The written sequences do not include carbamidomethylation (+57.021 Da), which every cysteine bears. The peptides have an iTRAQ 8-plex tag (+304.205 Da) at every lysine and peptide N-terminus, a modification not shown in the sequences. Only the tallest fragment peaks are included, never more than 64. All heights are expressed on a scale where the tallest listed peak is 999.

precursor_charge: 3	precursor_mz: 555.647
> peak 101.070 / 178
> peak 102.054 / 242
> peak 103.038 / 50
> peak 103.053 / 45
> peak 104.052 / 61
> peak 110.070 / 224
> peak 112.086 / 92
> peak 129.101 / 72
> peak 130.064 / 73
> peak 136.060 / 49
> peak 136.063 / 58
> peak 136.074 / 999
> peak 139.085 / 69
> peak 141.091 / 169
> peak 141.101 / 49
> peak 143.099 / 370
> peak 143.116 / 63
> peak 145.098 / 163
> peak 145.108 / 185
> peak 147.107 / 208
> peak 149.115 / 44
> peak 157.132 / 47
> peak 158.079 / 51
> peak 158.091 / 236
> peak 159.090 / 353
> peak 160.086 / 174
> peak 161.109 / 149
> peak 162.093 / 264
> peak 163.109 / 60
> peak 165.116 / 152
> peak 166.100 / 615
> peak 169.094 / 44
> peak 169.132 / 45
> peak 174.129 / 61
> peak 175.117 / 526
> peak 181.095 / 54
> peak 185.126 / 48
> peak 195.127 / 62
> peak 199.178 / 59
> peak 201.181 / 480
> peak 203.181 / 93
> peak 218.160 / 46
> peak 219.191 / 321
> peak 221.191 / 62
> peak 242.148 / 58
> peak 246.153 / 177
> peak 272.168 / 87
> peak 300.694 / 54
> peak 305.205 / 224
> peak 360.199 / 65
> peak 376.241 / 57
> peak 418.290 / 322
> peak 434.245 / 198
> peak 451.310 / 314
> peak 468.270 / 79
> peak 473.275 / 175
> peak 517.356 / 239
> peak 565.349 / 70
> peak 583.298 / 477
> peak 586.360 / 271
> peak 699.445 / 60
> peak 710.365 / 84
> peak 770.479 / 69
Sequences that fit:
- YDPTNAILLQGR (very strong)
Mods: only the fixed ones
Cleavages seen: 8 of 11
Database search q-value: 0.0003
Protein: Stress-induced-phosphoprotein 1 (Stip1, Q9VPN5)
Residues: 101-112
Protein's organism: Drosophila melanogaster
Stretches of unproven order: P3-N5, Q10-G11
Explained peaks:
imm. Y	136.074
y1	175.117
b2	583.298
y5	586.360
y1-NH3	158.091
y8-NH3^2	434.245
imm. Q	101.070
y4	473.275
imm. R-NH3	112.086
b1	468.270
y7	770.479
y3	360.199
y6	699.445

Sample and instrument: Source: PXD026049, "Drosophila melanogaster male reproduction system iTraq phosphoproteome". Sample organism: Drosophila melanogaster. The sample: material: male reproductive system (testis, accessory gland, ejaculatory duct, ejaculatory bulb); extract: TiO2 phosphopeptide enrichment; mixed conditions: Wolbachia wMel-infected and uninfected males, 3 replicates each. Peptides were produced with trypsin as the protease. Run on Q Exactive HF, fragmented with HCD.